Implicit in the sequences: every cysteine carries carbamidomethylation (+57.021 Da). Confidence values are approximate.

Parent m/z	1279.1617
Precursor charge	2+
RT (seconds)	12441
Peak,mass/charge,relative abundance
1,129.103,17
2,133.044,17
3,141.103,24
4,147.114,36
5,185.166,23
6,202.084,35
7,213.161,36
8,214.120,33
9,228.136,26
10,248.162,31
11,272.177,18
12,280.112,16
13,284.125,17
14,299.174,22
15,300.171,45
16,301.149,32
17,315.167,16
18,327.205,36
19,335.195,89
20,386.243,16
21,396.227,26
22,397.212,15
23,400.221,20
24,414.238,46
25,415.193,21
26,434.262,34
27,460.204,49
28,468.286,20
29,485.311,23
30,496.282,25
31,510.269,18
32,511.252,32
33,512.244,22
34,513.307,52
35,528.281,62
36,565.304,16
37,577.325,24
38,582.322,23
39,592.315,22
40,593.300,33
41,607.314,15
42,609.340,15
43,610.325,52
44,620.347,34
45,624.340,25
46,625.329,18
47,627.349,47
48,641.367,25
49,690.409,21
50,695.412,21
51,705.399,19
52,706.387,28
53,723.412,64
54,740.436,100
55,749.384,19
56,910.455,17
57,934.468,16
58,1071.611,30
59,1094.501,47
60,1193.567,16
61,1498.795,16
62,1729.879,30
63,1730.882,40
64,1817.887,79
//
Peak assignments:
m/z 740.44: b7
m/z 335.20: y3
m/z 1817.89: y16
m/z 723.41: b7-NH3
m/z 610.33: b6-NH3
m/z 513.31: b5
m/z 1094.50: y9
m/z 627.35: b6
m/z 414.24: b4
m/z 213.16: b2
m/z 327.21: internal VNL
m/z 147.11: y1
m/z 202.08: internal SN
m/z 620.35: y5
m/z 434.26: y4
m/z 214.12: internal NV
m/z 248.16: y2
m/z 396.23: b4-H2O
m/z 228.14: internal NL
m/z 496.28: b5-NH3
m/z 185.17: a2
m/z 485.31: a5
m/z 415.19: internal SNVN
m/z 749.38: y6
m/z 284.13: internal PAD
m/z 129.10: y1-H2O
m/z 133.04: imm C(cam)
m/z 315.17: internal LSN
m/z 1193.57: y10
m/z 386.24: a4
m/z 934.47: y8
m/z 397.21: b4-NH3
m/z 609.34: b6-H2O
Potential peptides:
  VLSNVNLPADLDLVCNAEWVSTK - 99%
Mods: only the fixed ones
Formula: C112H181N29O37S
Monoisotopic mass: 2556.2894 Da
Precursor error: +7.6 ppm
Cleavages seen: 14 of 22
Protein match: N-acetylglutamate synthase, mitochondrial (NAGS, Q8N159)
Location: 306-328
Species: Homo sapiens
Measured neutral mass: 2556.309 Da

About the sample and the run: The sample was taken from Homo sapiens. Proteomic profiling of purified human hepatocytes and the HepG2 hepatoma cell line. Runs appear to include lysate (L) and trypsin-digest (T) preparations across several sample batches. Sample details: method: Q Exactive, LC-MS/MS. Proteins were cut into peptides with trypsin. Tandem mass spectra were obtained by HCD.